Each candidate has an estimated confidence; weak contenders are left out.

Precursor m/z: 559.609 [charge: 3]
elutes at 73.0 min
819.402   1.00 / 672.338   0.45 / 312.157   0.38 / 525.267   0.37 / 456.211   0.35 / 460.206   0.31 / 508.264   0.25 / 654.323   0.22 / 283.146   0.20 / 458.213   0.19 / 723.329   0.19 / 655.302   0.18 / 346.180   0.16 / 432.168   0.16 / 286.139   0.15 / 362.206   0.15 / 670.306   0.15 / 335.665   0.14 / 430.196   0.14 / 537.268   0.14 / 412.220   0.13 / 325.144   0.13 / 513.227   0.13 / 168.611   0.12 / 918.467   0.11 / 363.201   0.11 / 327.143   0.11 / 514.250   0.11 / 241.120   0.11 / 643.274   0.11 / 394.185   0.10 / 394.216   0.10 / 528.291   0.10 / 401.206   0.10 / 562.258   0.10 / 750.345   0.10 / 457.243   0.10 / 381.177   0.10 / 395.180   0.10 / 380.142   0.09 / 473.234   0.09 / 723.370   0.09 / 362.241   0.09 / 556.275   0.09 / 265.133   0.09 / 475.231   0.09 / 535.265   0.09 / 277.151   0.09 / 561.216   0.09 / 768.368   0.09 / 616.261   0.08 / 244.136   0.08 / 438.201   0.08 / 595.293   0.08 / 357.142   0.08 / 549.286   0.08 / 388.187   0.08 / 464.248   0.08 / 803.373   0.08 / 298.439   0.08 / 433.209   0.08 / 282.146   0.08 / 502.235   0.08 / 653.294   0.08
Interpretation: EVTSGVDAVFFYTNK
Match confidence: good, 90%
Modified residues: none; Theoretical neutral mass: 1675.8094 Da; Cleavages seen: 5 of 14; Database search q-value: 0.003; Residues whose order the peaks leave open: E1-A8, T13-K15
Fragment annotation:
362.206,y3
525.267,y4
672.338,y5
819.402,y6
918.467,y7
654.323,y5-H2O
655.302,y5-NH3
401.206,y6-H2O++
312.157,b3-H2O
456.211,b5-H2O
670.306,b7-H2O
286.139,int. VDA
394.216,int. VFF
433.209,int. DAVF

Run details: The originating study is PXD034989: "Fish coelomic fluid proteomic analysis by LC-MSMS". The protein sample was treated with trypsin for digestion. Spectra were acquired on timsTOF Pro.